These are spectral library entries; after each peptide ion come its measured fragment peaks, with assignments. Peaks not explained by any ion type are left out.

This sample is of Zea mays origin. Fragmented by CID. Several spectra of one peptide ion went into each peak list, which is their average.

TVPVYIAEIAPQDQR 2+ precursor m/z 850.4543
[303.171] 11 [y2]
[360.186] 22 [int(PVY)]
[473.266] 24 [int(PVYI)]
[542.295] 15 [b5-H2O]
[544.302] 17 [int(PVYIA)]
[643.308] 80 [y5]
[645.387] 6 [a6]
[655.374] 14 [b6-H2O]
[673.348] 22 [int(PVYIAE)]
[673.392] 8 [b6]
[674.387] 7 [b6 iso1]
[714.344] 86 [y6]
[726.407] 11 [b7-H2O]
[750.387] 100 [y13++]
[827.427] 43 [y7]
[956.461] 29 [y8]
[957.477] 10 [y8 iso1]
[958.475] 11 [y8 iso2]
[968.531] 14 [b9-H2O]
[1027.501] 54 [y9]
[1057.581] 6 [b10]
[1140.578] 23 [y10]
[1303.639] 6 [y11]
Conf.: 99%

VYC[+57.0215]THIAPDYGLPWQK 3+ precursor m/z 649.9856
[235.140] 12 [a2]
[412.191] 12 [int(PWQ)]
[461.242] 10 [y3]
[552.271] 35 [y9++]
[558.294] 100 [y4]
[639.275] 14 [b11++]
[661.264] 21 [b5]
[671.375] 14 [y5]
[728.398] 42 [y6]
[774.349] 19 [b6]
[843.395] 49 [y14++]
[845.385] 54 [b7]
[891.459] 18 [y7]
[924.927] 33 [y15++]
[1006.482] 11 [y8]
[1057.461] 19 [b9]
[1103.536] 23 [y9]
[1174.570] 9 [y10]
[1277.543] 10 [b11]
Conf.: 99%